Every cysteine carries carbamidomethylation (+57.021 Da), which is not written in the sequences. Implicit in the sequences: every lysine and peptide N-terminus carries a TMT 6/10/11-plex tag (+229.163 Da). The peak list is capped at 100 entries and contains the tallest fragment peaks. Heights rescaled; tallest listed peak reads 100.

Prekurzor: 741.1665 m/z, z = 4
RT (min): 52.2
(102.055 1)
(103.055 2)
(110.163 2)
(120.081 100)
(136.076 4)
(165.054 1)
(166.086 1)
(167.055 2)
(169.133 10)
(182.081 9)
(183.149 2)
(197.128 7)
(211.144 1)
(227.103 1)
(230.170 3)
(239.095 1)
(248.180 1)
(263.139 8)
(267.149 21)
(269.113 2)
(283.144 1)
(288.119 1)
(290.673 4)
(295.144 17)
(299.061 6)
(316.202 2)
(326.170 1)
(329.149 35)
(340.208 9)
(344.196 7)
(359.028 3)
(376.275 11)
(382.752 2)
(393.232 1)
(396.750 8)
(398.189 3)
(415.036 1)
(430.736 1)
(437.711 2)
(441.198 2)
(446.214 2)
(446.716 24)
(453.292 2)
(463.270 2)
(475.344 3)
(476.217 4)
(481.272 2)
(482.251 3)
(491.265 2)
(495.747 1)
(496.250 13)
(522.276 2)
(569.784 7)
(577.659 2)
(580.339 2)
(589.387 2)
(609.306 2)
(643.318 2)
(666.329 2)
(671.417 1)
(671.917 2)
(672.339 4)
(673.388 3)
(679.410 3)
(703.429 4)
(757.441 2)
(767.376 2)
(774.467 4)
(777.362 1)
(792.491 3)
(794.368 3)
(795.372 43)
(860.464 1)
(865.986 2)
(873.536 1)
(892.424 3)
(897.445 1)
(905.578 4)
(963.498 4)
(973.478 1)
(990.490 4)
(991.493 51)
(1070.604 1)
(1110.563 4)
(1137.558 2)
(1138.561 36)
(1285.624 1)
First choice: NHVVILPLDDLSNAASEAVANNVK - 90%
Mods: only the fixed ones | Formula: C124[13C]8H219N33[15N]2O41 | Calculated mass: 2960.6337 Da | Mass error: +1.1 ppm | Backbone bonds with an ion: 13 of 23 | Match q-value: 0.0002 | Protein match: D-galactarate dehydratase (DQK91_14340, A0A6P1ZDD1) | Residues: 19-42 | Residues the ladder does not order: N1-H2, P7-D10, L11-A14, A15-A18
Annotated peaks:
imm(E)	102.055
tag ion	230.170
b3 2+	290.673
b4 2+	340.208
y1	376.275
b5 2+	396.750
b6 2+	453.292
y2	475.344
b2	481.272
b3	580.339
y3	589.387
b10 2+	673.388
b4	679.410
y4	703.429
y5-NH3	757.441
y5	774.467
b5	792.491
b14 2+	865.986
y6	873.536
b6	905.578

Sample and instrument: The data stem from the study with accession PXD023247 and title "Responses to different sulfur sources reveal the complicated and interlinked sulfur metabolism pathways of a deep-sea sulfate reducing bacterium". Species: Oceanidesulfovibrio marinus. Conditions of this sample: run type: fraction series; strain: CS1; material: cells. Proteolytic enzyme: trypsin. Which instrument and fragmentation? Q Exactive Plus and HCD.